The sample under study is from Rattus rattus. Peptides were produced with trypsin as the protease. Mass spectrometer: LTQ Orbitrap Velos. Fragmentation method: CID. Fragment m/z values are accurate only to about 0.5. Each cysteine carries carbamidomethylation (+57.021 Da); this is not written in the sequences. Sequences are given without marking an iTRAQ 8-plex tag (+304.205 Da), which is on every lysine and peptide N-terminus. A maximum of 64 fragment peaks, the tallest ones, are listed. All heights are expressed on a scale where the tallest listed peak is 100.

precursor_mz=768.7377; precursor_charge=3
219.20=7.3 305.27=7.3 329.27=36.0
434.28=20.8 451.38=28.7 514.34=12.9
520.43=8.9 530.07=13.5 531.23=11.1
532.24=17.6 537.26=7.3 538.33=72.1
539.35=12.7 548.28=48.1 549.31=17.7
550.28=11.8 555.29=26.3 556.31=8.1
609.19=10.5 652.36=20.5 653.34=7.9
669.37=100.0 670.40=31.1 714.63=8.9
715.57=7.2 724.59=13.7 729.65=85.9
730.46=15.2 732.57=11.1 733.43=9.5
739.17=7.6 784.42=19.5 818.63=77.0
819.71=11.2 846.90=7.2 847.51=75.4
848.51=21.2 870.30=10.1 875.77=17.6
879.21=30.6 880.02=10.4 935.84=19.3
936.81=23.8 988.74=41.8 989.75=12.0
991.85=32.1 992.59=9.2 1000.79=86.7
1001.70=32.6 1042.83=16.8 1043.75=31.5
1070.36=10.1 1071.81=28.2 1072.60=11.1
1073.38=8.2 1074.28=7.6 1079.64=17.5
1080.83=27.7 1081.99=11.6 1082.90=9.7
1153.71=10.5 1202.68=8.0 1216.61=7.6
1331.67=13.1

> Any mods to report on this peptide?
The answer is no.

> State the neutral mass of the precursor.
A neutral mass of 2303.191 Da follows from (m/z − 1.00728) × 3.

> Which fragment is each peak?
329.27: y3
555.29: y5
669.37: y6
784.42: y7
1216.61: y8
609.19: y8 2+
729.65: y10 2+
879.21: y13 2+
434.28: b1
548.28: b2
847.51: b5
818.63: b9 2+
875.77: b10 2+
988.74: b12 2+
537.26: y5-H2O
538.33: y5-NH3
652.36: y6-NH3
520.43: a2
539.35: y5-NH3 iso1
549.31: b2 iso1
556.31: y5 iso1
653.34: y6-NH3 iso1
670.40: y6 iso1
848.51: b5 iso1

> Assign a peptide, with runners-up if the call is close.
#1 ENPSDLQKDNPEGPR (0.99)